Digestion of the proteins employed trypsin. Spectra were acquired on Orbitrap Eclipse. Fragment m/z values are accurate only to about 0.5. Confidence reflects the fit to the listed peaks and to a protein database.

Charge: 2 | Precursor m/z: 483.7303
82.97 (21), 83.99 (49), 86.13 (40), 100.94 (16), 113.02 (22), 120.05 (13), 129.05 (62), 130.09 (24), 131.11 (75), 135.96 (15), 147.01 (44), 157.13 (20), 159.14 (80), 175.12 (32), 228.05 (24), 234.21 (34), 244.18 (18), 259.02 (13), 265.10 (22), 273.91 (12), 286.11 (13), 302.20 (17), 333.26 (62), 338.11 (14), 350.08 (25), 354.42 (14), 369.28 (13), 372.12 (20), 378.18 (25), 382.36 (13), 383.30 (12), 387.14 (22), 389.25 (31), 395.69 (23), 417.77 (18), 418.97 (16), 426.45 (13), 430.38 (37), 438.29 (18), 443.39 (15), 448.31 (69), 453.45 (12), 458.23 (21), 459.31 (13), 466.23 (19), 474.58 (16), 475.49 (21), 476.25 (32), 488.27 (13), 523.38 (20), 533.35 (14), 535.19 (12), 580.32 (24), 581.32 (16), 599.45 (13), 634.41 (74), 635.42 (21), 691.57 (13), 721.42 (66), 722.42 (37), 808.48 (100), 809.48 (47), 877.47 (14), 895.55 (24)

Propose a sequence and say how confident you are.
* ASSSWDVSK | 0.99

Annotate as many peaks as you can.
y7	808.48
a2	131.11
y5	634.41
y4	448.31
y6	721.42
y3	333.26
y7 isotope	809.48
y6 isotope	722.42
y2	234.21
y8	895.55
y5 isotope	635.42
y8-H2O	877.47

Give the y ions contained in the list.
y2, y3, y4, y5, y6, y7 and y8.

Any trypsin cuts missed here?
No missed cleavages.